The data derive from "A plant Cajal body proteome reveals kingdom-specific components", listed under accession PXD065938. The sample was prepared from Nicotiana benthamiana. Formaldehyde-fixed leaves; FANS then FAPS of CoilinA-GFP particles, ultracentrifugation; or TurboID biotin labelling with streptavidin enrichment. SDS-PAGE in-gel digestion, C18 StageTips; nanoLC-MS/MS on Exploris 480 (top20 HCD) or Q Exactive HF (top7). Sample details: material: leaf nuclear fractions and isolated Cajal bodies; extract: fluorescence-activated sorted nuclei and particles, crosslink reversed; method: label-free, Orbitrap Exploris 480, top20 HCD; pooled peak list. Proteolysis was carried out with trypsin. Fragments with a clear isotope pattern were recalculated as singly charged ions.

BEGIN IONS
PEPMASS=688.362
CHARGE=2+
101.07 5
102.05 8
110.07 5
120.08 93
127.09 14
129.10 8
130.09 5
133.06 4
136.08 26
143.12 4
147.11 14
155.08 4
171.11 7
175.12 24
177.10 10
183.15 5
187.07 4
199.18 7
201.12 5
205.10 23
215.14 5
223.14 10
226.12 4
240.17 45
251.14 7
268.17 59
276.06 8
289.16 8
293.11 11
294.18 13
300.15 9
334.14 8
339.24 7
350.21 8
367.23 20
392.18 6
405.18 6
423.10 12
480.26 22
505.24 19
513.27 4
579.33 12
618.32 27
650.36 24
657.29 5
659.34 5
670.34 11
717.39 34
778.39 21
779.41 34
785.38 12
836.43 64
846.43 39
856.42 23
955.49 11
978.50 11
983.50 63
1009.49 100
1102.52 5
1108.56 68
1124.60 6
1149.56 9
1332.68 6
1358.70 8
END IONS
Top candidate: (+26)-QLVYEVISENR
Reliability: 80%
Observed mass: 1374.709 Da
Peak assignments:
101.07: Q immonium
102.05: E immonium
127.09: a1
136.08: Y immonium
155.08: b1
175.12: y1
201.12: int. IS
240.17: a2
251.14: b2-NH3
268.17: b2
289.16: y2
293.11: int. YE
339.24: a3
350.21: b3-NH3
367.23: b3
392.18: int. VYE
505.24: y4
513.27: b4-NH3
618.32: y5
659.34: b5
717.39: y6
846.43: y7
1009.49: y8
1108.56: y9